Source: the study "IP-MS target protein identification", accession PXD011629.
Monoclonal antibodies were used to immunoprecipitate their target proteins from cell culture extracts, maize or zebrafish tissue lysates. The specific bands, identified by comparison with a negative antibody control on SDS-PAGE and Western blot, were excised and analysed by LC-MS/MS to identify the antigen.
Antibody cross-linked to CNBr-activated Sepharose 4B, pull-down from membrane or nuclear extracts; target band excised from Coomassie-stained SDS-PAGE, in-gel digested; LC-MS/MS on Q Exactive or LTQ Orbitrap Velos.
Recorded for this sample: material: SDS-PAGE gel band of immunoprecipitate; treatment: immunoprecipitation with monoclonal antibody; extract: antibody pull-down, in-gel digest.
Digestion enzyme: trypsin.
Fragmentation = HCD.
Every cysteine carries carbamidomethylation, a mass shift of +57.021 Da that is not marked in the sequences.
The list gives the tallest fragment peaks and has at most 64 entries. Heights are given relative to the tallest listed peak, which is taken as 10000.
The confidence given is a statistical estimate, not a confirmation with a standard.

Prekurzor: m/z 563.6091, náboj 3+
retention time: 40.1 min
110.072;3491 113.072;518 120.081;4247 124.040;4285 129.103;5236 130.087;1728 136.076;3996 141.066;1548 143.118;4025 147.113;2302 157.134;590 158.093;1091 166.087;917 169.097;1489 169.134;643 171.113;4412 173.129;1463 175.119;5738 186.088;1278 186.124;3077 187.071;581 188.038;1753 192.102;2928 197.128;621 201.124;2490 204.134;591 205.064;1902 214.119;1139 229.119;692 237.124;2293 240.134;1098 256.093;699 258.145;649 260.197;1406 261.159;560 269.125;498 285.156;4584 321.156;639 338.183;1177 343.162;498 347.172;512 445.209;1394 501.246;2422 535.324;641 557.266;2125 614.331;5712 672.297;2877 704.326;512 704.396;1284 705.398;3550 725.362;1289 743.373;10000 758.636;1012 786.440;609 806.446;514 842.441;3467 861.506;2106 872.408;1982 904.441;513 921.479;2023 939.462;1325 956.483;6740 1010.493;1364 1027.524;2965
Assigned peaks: 147.11 = y1 +K; 557.27 = y5; 672.30 = y6 +D; 872.41 = y8 +SL; 347.17 = b2 +KW[Dioxidation]; 704.33 = b5 +DLE; 904.44 = b7 +IS; 129.10 = y1-H2O; 130.09 = y1-NH3; 258.15 = y2-H2O; 110.07 = immonium H
Sequences that fit: {"KW[Dioxidation]DLEISLDSGHEK": "35%"}
Measured neutral mass: 1687.805 Da